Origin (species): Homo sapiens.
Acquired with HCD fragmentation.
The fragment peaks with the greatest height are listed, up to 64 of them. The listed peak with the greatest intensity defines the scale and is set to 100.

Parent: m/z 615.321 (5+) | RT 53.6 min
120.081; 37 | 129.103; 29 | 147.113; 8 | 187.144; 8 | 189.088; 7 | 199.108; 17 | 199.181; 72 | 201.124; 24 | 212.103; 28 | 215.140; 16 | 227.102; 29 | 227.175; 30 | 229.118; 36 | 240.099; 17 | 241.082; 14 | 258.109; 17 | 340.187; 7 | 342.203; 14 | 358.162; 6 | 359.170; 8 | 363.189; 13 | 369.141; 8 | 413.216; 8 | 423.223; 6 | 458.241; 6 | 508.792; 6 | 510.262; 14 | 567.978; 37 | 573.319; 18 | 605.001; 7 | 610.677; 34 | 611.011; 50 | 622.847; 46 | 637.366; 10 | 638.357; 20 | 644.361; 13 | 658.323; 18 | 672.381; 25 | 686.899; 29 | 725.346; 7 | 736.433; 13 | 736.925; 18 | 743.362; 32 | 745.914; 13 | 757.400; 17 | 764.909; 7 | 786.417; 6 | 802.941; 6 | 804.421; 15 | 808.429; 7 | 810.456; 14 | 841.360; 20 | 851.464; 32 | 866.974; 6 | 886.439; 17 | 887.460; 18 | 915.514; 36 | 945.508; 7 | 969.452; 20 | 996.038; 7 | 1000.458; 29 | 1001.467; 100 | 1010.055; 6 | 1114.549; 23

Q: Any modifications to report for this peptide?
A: Nope.

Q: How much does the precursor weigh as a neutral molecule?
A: Evaluating 5 × (m/z − 1.00728) gives 3071.569 Da.

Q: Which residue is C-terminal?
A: K = lysine.

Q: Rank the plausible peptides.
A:
  KVEEQEPELTSTPNFVVEVIKNDDGKK (almost certain)

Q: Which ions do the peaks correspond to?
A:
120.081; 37 F immonium | 129.103; 29 y1-18 | 147.113; 8 y1 | 187.144; 8 ? | 189.088; 7 ? | 199.108; 17 ? | 199.181; 72 ? | 201.124; 24 ? | 212.103; 28 ? | 215.140; 16 ? | 227.102; 29 ? | 227.175; 30 ? | 229.118; 36 ? | 240.099; 17 ? | 241.082; 14 ? | 258.109; 17 ? | 340.187; 7 b3-17 | 342.203; 14 EVI internal | 358.162; 6 VEE internal | 359.170; 8 PNF internal | 363.189; 13 ? | 369.141; 8 ? | 413.216; 8 ? | 423.223; 6 ? | 458.241; 6 PNFV internal | 508.792; 6 y9^2+ | 510.262; 14 ? | 567.978; 37 y15^3+ | 573.319; 18 y10^2+ | 605.001; 7 ? | 610.677; 34 ? | 611.011; 50 ? | 622.847; 46 y11^2+ | 637.366; 10 ? | 638.357; 20 ? | 644.361; 13 ? | 658.323; 18 y6-18 | 672.381; 25 y12^2+ | 686.899; 29 ? | 725.346; 7 b6-18 | 736.433; 13 ? | 736.925; 18 ? | 743.362; 32 b6 | 745.914; 13 y13^2+ | 757.400; 17 ? | 764.909; 7 ? | 786.417; 6 y7-18 | 802.941; 6 y14^2+ | 804.421; 15 y7 | 808.429; 7 ? | 810.456; 14 ? | 841.360; 20 ? | 851.464; 32 y15^2+ | 866.974; 6 ? | 886.439; 17 ? | 887.460; 18 ? | 915.514; 36 ? | 945.508; 7 y17^2+ | 969.452; 20 b8 | 996.038; 7 y18^2+ | 1000.458; 29 ? | 1001.467; 100 ? | 1010.055; 6 ? | 1114.549; 23 ?

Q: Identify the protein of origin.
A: Complement component 1 Q subcomponent-binding protein, mitochondrial (C1QBP, Q07021), residues 154 to 180.

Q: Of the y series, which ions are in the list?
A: y1, y7, y9, y10, y11, y12, y13, y14, y15, y17 and y18.